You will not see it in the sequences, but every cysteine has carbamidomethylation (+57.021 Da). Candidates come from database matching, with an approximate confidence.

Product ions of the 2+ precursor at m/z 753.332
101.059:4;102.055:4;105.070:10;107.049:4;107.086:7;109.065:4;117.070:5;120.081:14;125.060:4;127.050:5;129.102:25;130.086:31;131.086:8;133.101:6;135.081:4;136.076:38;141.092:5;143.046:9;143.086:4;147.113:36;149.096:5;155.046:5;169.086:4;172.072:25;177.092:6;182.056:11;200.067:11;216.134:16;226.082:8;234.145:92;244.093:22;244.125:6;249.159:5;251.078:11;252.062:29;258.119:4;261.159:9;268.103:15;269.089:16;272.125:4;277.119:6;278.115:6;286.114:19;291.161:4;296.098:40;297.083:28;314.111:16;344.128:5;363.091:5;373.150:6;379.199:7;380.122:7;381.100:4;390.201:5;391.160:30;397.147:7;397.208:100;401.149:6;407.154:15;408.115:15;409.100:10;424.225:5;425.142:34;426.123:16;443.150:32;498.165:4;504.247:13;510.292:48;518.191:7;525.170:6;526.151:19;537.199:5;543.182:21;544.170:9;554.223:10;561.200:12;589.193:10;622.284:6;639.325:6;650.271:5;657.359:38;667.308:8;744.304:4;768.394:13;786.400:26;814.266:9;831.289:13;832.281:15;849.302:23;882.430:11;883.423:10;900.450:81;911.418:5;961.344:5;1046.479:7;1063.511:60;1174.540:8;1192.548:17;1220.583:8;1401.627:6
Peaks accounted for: 102.055 imm(E), 120.081 imm(F), 129.102 y1-H2O, 130.086 y1-NH3, 136.076 imm(Y), 143.046 b1, 147.113 y1, 172.072 a2, 182.056 b2-H2O, 200.067 b2, 216.134 y2-H2O, 226.082 int NE-H2O, 234.145 y2, 244.093 int NE, 261.159 int FL, 277.119 int EF, 278.115 int YN, 286.114 a3, 296.098 b3-H2O, 297.083 b3-NH3, 314.111 b3, 373.150 int NEF-H2O, 379.199 y3-H2O, 390.201 int EFL, 391.160 int NEF, 397.208 y3, 407.154 int NEY, 424.225 int FLY, 425.142 b4-H2O, 426.123 b4-NH3, 443.150 b4, 504.247 int NEFL, 510.292 y4, 554.223 int YNEF, 589.193 b5-NH3, 657.359 y5, 768.394 y6-H2O, 786.400 y6, 831.289 b7-H2O, 832.281 b7-NH3, 849.302 b7, 882.430 y7-H2O, 883.423 y7-NH3, 900.450 y7, 1046.479 y8-NH3, 1063.511 y8, 1174.540 y9-H2O, 1192.548 y9
Best match: (fo)-NGNEYNEFLYSK (0.65)
Measured neutral mass: 1504.649 Da

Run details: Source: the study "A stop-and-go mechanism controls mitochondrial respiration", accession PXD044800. The sample under study is from Saccharomyces cerevisiae. The sample: material: mitochondria. Enzymatic digestion was performed using trypsin. Mass spectrometer: Orbitrap Exploris 480.